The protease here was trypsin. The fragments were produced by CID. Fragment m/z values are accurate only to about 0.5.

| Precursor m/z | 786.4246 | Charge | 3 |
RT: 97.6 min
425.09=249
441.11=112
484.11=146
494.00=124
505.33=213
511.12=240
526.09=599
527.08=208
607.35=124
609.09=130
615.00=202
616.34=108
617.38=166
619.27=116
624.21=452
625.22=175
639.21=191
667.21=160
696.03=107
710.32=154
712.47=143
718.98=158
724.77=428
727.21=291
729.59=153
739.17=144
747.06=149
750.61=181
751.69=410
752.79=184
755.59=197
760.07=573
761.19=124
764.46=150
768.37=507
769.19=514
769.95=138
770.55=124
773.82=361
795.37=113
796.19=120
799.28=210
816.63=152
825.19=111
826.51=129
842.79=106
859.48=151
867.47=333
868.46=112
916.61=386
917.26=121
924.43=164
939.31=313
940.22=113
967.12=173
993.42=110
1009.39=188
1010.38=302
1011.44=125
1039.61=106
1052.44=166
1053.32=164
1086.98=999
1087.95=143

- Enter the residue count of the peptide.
  Peptide length = 22 residues.

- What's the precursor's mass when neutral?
  Subtract 1.00728 from the m/z and multiply the result by 3: 2356.252 Da.

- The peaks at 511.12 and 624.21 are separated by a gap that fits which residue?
  A gap of 113.09 fits leucine or isoleucine (L/I), residue mass 113.08.

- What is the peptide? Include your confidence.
  ANPDIIPSVLTLALNDAITYDK
Assignment confidence: 99%

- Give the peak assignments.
  425.09 [y3], 526.09 [y4], 639.21 [y5], 825.19 [y7], 939.31 [y8], 1052.44 [y9], 619.27 [y11++], 867.47 [y16++], 924.43 [y17++], 1086.98 [y20++], 511.12 [b5], 624.21 [b6], 916.61 [b18++], 967.12 [b19++], 710.32 [y6 or b14++], 527.08 [y4 isotope], 625.22 [b6 isotope], 940.22 [y8 isotope]

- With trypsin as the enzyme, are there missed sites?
  None.

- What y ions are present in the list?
  y3, y4, y5, y7, y8, y9, y11, y16, y17 and y20.

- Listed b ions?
  b5, b6, b18 and b19.